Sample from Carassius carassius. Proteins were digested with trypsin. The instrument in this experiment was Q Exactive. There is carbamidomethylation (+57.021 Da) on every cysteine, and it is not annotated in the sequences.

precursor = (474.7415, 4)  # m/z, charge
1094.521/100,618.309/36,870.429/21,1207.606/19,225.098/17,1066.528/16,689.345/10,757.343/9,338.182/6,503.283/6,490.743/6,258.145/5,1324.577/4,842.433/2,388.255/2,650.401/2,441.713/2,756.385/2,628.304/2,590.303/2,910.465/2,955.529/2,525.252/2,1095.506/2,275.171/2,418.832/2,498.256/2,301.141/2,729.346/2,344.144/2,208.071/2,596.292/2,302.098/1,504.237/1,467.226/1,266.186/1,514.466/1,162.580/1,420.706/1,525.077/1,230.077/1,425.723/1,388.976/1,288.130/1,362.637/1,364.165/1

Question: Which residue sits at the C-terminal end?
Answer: Lysine [K].

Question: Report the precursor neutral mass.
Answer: Using (m/z − 1.00728) × 4, the mass is 1894.937 Da.

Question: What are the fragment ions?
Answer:
| m/z | ion |
|---|---|
| 275.171 | y_2 +QK |
| 388.255 | y_3 +L |
| 503.283 | y_4 +D |
| 618.309 | y_5 +D |
| 689.345 | y_6 +A |
| 225.098 | b_2 +SH |
| 338.182 | b_3 +I |
| 467.226 | b_4 +E |
| 490.743 | b_8++ |
| 1094.521 | b_9 +N |
| 1207.606 | b_10 +L |
| 258.145 | y_2-NH3 |
| 301.141 | y_5-NH3++ |
| 1066.528 | a_9 |
| 230.077 | int. DN |
| 302.098 | int. ADD |
| 344.144 | int. DDL |

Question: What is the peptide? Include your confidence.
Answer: {"SHIEIERDNLADDLQK": "confident, 99%"}